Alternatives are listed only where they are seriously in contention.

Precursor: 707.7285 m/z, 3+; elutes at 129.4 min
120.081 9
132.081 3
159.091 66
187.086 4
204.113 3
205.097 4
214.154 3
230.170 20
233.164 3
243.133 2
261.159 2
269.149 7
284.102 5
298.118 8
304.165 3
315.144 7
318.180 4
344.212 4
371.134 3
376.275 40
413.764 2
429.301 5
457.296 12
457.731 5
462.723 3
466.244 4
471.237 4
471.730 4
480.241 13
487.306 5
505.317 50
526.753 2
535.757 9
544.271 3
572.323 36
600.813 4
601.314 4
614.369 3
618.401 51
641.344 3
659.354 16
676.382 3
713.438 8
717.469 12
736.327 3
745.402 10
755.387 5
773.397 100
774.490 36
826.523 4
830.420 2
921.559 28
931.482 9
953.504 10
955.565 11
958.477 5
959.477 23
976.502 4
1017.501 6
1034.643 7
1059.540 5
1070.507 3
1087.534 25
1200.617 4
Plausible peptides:
- (tmt)-GGIDSNWQIFGVLEK(tmt), probability 99%
Modifications: a TMT 6/10/11-plex tag on the N-terminus and a TMT 6/10/11-plex tag on K15
Elemental formula: C92[13C]8H155N21[15N]2O27
Calculated mass: 2120.1672 Da
Matched intensity: 80%
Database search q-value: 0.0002
Protein match: Mitochondrial import receptor subunit TOM40 homolog 1 (Tom40, Q9U4L6)
Location: 299-313
Organism: Drosophila melanogaster
Observed mass: 2120.164 Da
Order taken from the database: G1-G2
Annotated peaks: 120.081 immonium F, 159.091 immonium W, 205.097 int FG, 230.170 whole tag, 233.164 int IF-CO, 243.133 int LE, 261.159 int IF, 304.165 int FGV, 315.144 int WQ, 318.180 int IFG, 344.212 b2, 376.275 y1, 429.301 a3, 457.296 b3, 487.306 y2-H2O, 505.317 y2, 572.323 b4, 618.401 y3, 641.344 b5-H2O, 659.354 b5, 717.469 y4, 745.402 a6, 755.387 b6-H2O, 773.397 b6, 774.490 y5, 921.559 y6, 931.482 a7, 959.477 b7, 1034.643 y7, 1059.540 a8, 1070.507 b8-NH3, 1087.534 b8, 1200.617 b9

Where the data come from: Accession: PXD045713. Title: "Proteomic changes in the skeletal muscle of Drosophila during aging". Species: Drosophila melanogaster. Recorded for this sample: run type: fraction series; strain: w1118; material: thorax (skeletal muscle), male; mixed conditions: age 1 week and 8 weeks; fraction: 2. The enzyme used for digestion was trypsin. Instrument: Orbitrap Fusion; fragmentation: HCD.